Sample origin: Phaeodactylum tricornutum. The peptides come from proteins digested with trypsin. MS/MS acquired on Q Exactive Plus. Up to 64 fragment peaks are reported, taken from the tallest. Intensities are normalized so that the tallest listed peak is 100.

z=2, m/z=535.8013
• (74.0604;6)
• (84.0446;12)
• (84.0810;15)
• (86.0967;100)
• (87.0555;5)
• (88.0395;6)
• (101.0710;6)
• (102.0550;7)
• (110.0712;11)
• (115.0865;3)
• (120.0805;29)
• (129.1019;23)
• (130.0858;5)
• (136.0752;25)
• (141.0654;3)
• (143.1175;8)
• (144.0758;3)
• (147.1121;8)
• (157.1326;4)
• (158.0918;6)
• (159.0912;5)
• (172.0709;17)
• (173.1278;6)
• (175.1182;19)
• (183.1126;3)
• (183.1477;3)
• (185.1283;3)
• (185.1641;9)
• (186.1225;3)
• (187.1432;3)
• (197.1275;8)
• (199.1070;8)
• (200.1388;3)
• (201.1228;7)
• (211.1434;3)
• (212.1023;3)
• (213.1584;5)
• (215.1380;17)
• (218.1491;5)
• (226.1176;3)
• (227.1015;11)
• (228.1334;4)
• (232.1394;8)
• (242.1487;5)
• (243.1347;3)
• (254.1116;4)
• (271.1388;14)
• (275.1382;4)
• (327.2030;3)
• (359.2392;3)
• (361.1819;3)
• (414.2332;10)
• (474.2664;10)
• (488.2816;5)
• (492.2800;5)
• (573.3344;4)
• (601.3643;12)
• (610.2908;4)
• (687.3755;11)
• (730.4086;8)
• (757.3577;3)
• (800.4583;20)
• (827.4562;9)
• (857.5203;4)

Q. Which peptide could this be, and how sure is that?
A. NGVLNVLEGR - 99%

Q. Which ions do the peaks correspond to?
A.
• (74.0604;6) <?>
• (84.0446;12) <immonium E-H2O>
• (84.0810;15) <?>
• (86.0967;100) <immonium L/I>
• (87.0555;5) <a1>
• (88.0395;6) <?>
• (101.0710;6) <?>
• (102.0550;7) <immonium E>
• (110.0712;11) <?>
• (115.0865;3) <?>
• (120.0805;29) <?>
• (129.1019;23) <?>
• (130.0858;5) <?>
• (136.0752;25) <?>
• (141.0654;3) <?>
• (143.1175;8) <?>
• (144.0758;3) <a2>
• (147.1121;8) <?>
• (157.1326;4) <?>
• (158.0918;6) <y1-NH3>
• (159.0912;5) <?>
• (172.0709;17) <b2>
• (173.1278;6) <?>
• (175.1182;19) <y1>
• (183.1126;3) <?>
• (183.1477;3) <?>
• (185.1283;3) <?>
• (185.1641;9) <?>
• (186.1225;3) <?>
• (187.1432;3) <?>
• (197.1275;8) <?>
• (199.1070;8) <?>
• (200.1388;3) <?>
• (201.1228;7) <?>
• (211.1434;3) <?>
• (212.1023;3) <?>
• (213.1584;5) <?>
• (215.1380;17) <?>
• (218.1491;5) <?>
• (226.1176;3) <?>
• (227.1015;11) <?>
• (228.1334;4) <?>
• (232.1394;8) <y2>
• (242.1487;5) <?>
• (243.1347;3) <?>
• (254.1116;4) <b3-NH3>
• (271.1388;14) <b3>
• (275.1382;4) <?>
• (327.2030;3) <internal VLN>
• (359.2392;3) <?>
• (361.1819;3) <y3>
• (414.2332;10) <?>
• (474.2664;10) <y4>
• (488.2816;5) <?>
• (492.2800;5) <?>
• (573.3344;4) <y5>
• (601.3643;12) <?>
• (610.2908;4) <?>
• (687.3755;11) <y6>
• (730.4086;8) <?>
• (757.3577;3) <?>
• (800.4583;20) <y7>
• (827.4562;9) <?>
• (857.5203;4) <?>